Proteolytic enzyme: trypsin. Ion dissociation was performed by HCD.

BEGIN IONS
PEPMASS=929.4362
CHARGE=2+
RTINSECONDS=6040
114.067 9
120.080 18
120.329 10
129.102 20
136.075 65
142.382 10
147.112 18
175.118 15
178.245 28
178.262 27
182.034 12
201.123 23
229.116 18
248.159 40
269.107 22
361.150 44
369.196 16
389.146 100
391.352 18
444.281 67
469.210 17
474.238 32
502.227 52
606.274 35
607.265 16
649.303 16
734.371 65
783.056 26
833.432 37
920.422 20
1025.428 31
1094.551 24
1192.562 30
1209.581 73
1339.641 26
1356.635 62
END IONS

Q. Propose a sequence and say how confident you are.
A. [Gln->pyro-Glu]-QNYLFDNFVKENDTK (confident)

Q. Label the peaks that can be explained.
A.
  147.112 y1
  248.159 y2
  606.274 y5
  734.371 y6
  833.432 y7
  1094.551 y9
  1209.581 y10
  1356.635 y11
  389.146 b3
  502.227 b4
  649.303 b5
  1025.428 b8
  129.102 y1-H2O
  1192.562 y10-NH3
  1339.641 y11-NH3
  361.150 a3
  920.422 parent-H2O 2+
  120.080 imm(F)
  136.075 imm(Y)

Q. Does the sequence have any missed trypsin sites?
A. The count is 1, after K10.

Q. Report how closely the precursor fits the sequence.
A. Since the calculated m/z is 929.4363, the error works out to -0.1 ppm.